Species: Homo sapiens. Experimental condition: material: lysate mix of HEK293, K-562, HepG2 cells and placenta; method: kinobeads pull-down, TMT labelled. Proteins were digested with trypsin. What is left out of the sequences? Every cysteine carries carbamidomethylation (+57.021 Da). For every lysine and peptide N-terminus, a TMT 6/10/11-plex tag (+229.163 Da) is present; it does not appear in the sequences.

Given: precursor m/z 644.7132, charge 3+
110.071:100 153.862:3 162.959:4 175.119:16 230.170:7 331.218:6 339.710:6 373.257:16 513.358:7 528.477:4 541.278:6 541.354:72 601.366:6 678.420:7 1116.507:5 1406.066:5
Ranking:
1. TPLHLAANNGILDVVR	90%
Modifications: only the fixed ones
Formula: C83[13C]4H147N24[15N]O24
Precursor error: +1.2 ppm
Share of listed intensity explained: 89%
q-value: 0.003
Protein: Death-associated protein kinase 1 (DAPK1, P53355)
Location: 612-627
Taxon: Homo sapiens
Residues the ladder does not order: P2-L3, L5-I11, L12-D13
Peak assignments: immonium H 110.071 | y1+ 175.119 | intact tag 230.170 | b1+ 331.218 | b4++ 339.710 | y3+ 373.257 | a3+ 513.358 | b3+ 541.354 | y5+ 601.366 | b4+ 678.420